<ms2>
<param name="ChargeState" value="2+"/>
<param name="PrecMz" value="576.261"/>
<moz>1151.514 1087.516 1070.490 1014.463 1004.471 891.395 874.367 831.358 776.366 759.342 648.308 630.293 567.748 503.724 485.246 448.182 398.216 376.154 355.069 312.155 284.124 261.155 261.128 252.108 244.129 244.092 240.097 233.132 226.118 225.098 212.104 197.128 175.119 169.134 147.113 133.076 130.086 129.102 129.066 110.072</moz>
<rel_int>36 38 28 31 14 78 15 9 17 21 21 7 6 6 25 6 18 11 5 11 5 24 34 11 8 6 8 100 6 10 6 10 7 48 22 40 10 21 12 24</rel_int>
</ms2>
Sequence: M[Oxidation]LDQYSHNK - secure, 99%
Modifications: oxidation on M1 | Formula: C48H74N14O17S | Calculated monoisotopic mass: 1150.5077 Da | Intensity explained: 69% | Cleavages seen: 8 of 8 | Source protein: Nebulin isoform X1 (neb, A0AC58GGB3) | Protein positions: 68-76 | Organism: Danio rerio | Observed mass: 1150.507 Da | Residues the ladder does not order: none
Peak assignments: 110.072: immonium H; 129.102: y1-H2O+; 130.086: y1-NH3+; 147.113: y1+; 197.128: b2-CH4SO+; 225.098: internal SH; 233.132: a2+; 244.092: internal DQ; 244.129: y2-NH3+; 252.108: internal HN; 261.128: b2+; 261.155: y2+; 312.155: b3-CH4SO+; 376.154: b3+; 398.216: y3+; 485.246: y4+; 567.748: precursor-NH3++; 630.293: y5-H2O+; 648.308: y5+; 759.342: y6-NH3+; 776.366: y6+; 874.367: y7-NH3+; 891.395: y7+; 1004.471: y8+; 1151.514: precursor+

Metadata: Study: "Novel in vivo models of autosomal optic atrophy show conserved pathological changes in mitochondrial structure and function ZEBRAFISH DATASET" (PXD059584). Species sampled: Danio rerio. 25 larval heads lysed in LYSE buffer with beads and sonication; iST kit (PreOmics) digestion; C18 nano-LC (Ultimate 3000 RSLCnano) on Q Exactive, HCD; MaxQuant label-free quantification. Experimental condition: material: larval heads. The proteins had been digested by trypsin. Acquired on Q Exactive. Where isotope peaks gave a fragment's charge, it was converted to its singly charged m/z.